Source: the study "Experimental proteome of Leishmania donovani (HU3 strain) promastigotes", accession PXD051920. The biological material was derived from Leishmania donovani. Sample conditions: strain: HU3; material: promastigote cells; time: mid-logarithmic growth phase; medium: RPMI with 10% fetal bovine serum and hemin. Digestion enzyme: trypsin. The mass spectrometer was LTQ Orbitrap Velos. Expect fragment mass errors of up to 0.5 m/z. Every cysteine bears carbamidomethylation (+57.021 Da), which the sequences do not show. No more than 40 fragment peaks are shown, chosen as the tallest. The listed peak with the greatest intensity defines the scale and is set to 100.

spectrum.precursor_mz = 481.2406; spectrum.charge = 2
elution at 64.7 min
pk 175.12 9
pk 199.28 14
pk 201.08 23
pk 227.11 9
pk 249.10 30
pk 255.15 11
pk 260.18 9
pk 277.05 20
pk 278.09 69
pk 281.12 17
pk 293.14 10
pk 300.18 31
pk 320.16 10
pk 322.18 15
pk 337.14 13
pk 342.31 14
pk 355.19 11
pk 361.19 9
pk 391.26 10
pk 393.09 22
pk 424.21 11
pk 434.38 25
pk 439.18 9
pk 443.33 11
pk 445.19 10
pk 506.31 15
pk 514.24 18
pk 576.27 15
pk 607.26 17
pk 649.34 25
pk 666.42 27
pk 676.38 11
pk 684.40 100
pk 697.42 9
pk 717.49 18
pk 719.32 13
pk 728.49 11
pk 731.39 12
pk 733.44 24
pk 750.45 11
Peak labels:
278.09 → y2
393.09 → y3
506.31 → y4
607.26 → y5
750.45 → y6
424.21 → y7^2
355.19 → b3
684.40 → b6
260.18 → y2-H2O
337.14 → b3-H2O
439.18 → b4-NH3
Ranked matches:
1. NPE[+14.0157]TLDMK (confidence 0.90)
Modified residues: methylation on E3 | Monoisotopic mass: 960.4586 Da | Precursor mass error: +8.3 ppm | Explained intensity: 38% | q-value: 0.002 | From protein: Phosphomannomutase (CGC20_28920, A0A3S7XAQ9) | Location: 20-27 | Residues the ladder does not order: M7-K8